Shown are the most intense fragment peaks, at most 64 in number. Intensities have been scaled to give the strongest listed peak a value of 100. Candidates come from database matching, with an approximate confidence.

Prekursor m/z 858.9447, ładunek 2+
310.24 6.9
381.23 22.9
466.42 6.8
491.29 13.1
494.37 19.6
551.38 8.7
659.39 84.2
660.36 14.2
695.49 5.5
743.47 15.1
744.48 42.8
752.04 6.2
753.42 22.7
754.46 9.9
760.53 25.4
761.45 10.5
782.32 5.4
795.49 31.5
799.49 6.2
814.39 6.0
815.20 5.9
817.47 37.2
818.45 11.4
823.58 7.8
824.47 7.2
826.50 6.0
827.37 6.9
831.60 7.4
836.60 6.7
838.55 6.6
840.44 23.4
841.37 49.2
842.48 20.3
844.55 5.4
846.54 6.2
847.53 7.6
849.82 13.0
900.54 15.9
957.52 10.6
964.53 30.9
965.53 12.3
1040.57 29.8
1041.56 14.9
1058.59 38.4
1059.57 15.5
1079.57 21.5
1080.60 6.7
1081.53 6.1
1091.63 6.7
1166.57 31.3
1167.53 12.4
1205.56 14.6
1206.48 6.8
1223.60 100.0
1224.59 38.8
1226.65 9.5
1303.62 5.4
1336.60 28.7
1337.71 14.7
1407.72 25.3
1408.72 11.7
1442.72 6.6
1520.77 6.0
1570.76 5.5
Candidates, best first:
  PVIALGSDFGTPASEQK (confidence 75%)
  PVLALGSDFGTPASEQK (confidence 25%)
Fragment assignments for the first candidate:
ion	m/z
b3	310.24
b4	381.23
a5	466.42
y4	491.29
b5	494.37
b6	551.38
y6	659.39
y6 13C	660.36
y14-H2O 2+	695.49
y7-NH3	743.47
y15-H2O 2+	752.04
b8	753.42
b8 13C	754.46
y7	760.53
y7 13C	761.45
y8-H2O	799.49
y8	817.47
y8 13C	818.45
p-H2O 2+	849.82
b9	900.54
b10	957.52
y9	964.53
y9 13C	965.53
b11-H2O	1040.57
b11-H2O 13C	1041.56
b11	1058.59
b11 13C	1059.57
y10	1079.57
y10 13C	1080.60
y11	1166.57
y11 13C	1167.53
y12-H2O	1205.56
y12	1223.60
y12 13C	1224.59
b13	1226.65
y13	1336.60
y13 13C	1337.71
y14	1407.72
y14 13C	1408.72
b15	1442.72
y15	1520.77
b16	1570.76

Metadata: The origin of the sample is Chlamydomonas reinhardtii. Experimental condition: run type: fraction series; material: whole cells; fraction: 50. The proteins had been digested by trypsin. Which fragmentation method? CID. Fragments were measured at unit resolution, so match them within 0.5 m/z.